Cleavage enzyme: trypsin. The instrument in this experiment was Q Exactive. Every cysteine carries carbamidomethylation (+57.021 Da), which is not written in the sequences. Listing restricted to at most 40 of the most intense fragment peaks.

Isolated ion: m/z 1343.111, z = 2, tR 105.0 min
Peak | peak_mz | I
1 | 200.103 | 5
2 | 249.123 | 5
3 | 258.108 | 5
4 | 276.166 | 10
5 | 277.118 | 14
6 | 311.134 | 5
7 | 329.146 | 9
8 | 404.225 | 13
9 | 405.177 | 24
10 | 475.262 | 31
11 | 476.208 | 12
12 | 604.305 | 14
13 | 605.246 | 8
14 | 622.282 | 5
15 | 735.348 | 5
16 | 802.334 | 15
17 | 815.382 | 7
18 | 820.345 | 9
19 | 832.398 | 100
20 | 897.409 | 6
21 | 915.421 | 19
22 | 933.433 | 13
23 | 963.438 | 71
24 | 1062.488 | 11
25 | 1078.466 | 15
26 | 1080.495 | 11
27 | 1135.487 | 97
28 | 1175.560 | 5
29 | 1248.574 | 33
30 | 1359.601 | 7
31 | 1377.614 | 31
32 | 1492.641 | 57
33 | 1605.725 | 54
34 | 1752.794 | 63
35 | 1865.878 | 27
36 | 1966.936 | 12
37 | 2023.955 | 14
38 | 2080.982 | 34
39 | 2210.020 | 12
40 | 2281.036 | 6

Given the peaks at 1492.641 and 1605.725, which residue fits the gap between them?
With a residue mass of 113.084, leucine or isoleucine (L/I) matches the gap of 113.084.

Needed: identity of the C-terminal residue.
That is arginine (R).

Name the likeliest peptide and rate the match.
{"FEQAEGGTLFLDEIGDMPMEAQTR": "near certain, 99%"}

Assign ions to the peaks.
m/z 200.103: internal QA
m/z 249.123: a2
m/z 258.108: internal EQ
m/z 276.166: y2
m/z 277.118: b2
m/z 311.134: internal EQA-H2O
m/z 329.146: internal EQA
m/z 404.225: y3
m/z 405.177: b3
m/z 475.262: y4
m/z 604.305: y5
m/z 735.348: y6
m/z 802.334: b8-H2O
m/z 820.345: b8
m/z 832.398: y7
m/z 915.421: b9-H2O
m/z 933.433: b9
m/z 963.438: y8
m/z 1062.488: b10-H2O
m/z 1078.466: y9
m/z 1080.495: b10
m/z 1135.487: y10
m/z 1248.574: y11
m/z 1359.601: y12-H2O
m/z 1377.614: y12
m/z 1492.641: y13
m/z 1605.725: y14
m/z 1752.794: y15
m/z 1865.878: y16
m/z 1966.936: y17
m/z 2023.955: y18
m/z 2080.982: y19
m/z 2210.020: y20
m/z 2281.036: y21

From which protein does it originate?
DNA-binding transcriptional regulator NtrC (ntrC, A0A9W6GUW6, Methylocystis echinoides), residues 227 to 250; number of other genes with the same peptide: 1.